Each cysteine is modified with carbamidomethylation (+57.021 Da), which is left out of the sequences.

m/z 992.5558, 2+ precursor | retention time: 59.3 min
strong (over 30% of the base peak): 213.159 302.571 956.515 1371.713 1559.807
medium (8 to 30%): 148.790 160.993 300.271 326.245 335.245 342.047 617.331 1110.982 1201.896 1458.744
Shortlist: {"LVLVTSGGTTVPLENQTVR": 0.90}
Modified residues: none
Chemical formula: C86H150N24O29
Theoretical neutral mass: 1983.1001 Da
Error: -1.5 ppm
Matched intensity: 62%
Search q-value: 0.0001
Protein match: Uncharacterized protein (ASPBRDRAFT_117292, A0A1L9UUW8)
Precursor neutral mass: 1983.097 Da
Order not shown by the fragments: L1-V2, G7-V11, P12-E14, N15-R19
What each peak is: b2+ = 213.16, b3+ = 326.25, y5+ = 617.33, y8+ = 956.52, y13+ = 1371.71, y14+ = 1458.74, y15+ = 1559.81

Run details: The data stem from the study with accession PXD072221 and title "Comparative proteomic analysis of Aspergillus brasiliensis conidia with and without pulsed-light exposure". The biological source of the sample is Aspergillus brasiliensis CBS 101740. The proteins had been digested by trypsin. Acquisition was done on Q Exactive HF.